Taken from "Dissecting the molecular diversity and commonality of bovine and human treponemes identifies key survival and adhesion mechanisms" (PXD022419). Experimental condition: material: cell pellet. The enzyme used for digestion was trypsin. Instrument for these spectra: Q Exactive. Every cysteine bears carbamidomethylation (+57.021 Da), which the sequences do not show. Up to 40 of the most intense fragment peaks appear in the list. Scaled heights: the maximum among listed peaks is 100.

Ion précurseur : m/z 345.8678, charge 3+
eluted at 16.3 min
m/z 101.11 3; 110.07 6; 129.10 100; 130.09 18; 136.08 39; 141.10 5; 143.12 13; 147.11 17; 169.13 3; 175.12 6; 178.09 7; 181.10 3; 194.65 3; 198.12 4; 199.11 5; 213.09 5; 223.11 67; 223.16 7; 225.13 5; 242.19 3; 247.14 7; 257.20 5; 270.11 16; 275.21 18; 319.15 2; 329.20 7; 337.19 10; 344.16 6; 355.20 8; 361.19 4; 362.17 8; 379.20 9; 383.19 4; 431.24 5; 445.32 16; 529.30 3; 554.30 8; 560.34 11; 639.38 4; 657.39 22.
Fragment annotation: [(147.11, "y1"), (275.21, "y2"), (194.65, "y3++"), (445.32, "y4"), (223.16, "y4++"), (560.34, "y5"), (657.39, "y6"), (329.20, "y6++"), (379.20, "b3"), (129.10, "y1-H2O"), (130.09, "y1-NH3"), (257.20, "y2-H2O"), (639.38, "y6-H2O"), (198.12, "b2-H2O"), (199.11, "b2-NH3"), (361.19, "b3-H2O"), (362.17, "b3-NH3"), (181.10, "b3-H2O++"), (101.11, "a1"), (213.09, "int PD"), (242.19, "int LK"), (270.11, "int PDG"), (383.19, "int PDGL"), (136.08, "immonium Y")]
Putative peptide: KSYPDGLKK
Assignment confidence: very high
Close rivals: none
Elemental formula: C47H78N12O14 | Calculated mass: 1034.5760 Da | Error: +5.3 ppm | Explained intensity: 67% | Bond coverage: 6 of 8 | Protein match: Pyruvate, phosphate dikinase (ppdK, A0A0B7GVS2) | Protein positions: 61-69 | Order taken from the database: K1-Y3